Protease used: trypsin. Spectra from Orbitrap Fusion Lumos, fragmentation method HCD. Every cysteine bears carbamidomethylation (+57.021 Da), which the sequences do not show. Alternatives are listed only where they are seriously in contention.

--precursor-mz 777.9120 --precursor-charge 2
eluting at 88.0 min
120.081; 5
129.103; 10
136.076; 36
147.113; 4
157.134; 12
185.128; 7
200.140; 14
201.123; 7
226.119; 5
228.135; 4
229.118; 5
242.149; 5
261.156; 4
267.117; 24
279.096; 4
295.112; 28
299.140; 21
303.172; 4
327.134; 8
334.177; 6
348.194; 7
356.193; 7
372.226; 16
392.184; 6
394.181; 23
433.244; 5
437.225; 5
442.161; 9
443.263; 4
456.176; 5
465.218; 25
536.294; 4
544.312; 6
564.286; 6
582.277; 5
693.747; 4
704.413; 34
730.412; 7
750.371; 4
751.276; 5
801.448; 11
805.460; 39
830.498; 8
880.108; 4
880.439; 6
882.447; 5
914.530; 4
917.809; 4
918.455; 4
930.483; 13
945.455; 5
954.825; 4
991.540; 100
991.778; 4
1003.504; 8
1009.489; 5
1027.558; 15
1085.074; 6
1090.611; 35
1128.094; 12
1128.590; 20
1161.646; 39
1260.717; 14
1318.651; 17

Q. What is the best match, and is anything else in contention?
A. MYVAVWTPYGVIR, probability 0.99

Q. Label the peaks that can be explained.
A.
Imm-Y	136.076
a2	267.117
b2	295.112
int. YVA	334.177
b3	394.181
int. YVAV	433.244
a4	437.225
b4	465.218
a5	536.294
b5	564.286
y6	704.413
b6	750.371
y7	805.460
y8	991.540
y9	1090.611
y10	1161.646
y11	1260.717